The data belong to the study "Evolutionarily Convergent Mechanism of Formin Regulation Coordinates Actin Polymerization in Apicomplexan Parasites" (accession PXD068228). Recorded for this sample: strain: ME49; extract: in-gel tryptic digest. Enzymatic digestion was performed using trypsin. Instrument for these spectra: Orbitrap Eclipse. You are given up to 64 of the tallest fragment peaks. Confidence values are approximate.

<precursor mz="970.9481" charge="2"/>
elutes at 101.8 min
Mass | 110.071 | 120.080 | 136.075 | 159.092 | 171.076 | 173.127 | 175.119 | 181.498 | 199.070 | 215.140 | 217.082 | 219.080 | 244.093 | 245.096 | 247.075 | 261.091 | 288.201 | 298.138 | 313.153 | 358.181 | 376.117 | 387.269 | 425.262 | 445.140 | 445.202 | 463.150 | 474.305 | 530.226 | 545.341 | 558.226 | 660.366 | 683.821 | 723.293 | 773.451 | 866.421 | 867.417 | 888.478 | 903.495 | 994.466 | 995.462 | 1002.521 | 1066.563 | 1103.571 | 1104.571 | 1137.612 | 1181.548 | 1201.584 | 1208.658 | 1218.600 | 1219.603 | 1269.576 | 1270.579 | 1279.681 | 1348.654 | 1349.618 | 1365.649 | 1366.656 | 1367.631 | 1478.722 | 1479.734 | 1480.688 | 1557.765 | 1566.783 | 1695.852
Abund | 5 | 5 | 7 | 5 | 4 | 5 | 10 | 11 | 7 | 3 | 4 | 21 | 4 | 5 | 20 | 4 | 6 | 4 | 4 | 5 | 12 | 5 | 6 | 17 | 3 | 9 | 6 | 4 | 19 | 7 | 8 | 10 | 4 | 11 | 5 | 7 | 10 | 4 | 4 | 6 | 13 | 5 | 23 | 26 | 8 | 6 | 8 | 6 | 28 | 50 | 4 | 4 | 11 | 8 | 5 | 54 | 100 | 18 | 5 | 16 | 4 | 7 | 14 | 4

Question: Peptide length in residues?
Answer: Peptide length = 17 residues.

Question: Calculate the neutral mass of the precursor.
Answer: The value is 1939.882 Da, the product of (m/z − 1.00728) and 2.

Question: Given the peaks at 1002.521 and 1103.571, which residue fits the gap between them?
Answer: That is a gap of 101.050, so it matches threonine (T) (residue mass 101.048).

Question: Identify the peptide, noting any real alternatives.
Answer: DMESLFDTNDLDASVIR, probability 99%

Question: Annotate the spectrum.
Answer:
imm F 120.080
y1+ 175.119
internal ES-H2O 199.070
internal ES 217.082
a2+ 219.080
b2+ 247.075
internal ME 261.091
y2+ 288.201
b3+ 376.117
y3+ 387.269
b4-H2O+ 445.140
b4+ 463.150
y4+ 474.305
y5+ 545.341
b5-H2O+ 558.226
y6+ 660.366
b6+ 723.293
y7+ 773.451
y8+ 888.478
y9+ 1002.521
y10+ 1103.571
y10+ isotope 1104.571
y11-NH3+ 1201.584
y11+ 1218.600
y12-NH3+ 1348.654
y12+ 1365.649

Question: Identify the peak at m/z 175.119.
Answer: Ion y1+ is the peak at m/z 175.119: the last residue (R), charge 1+.

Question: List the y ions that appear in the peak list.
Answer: y1, y2, y3, y4, y5, y6, y7, y8, y9, y10, y11 and y12.

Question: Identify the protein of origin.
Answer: Eukaryotic translation initiation factor 3 subunit C (TGME49_294620, S8GL66), residues 300 to 316.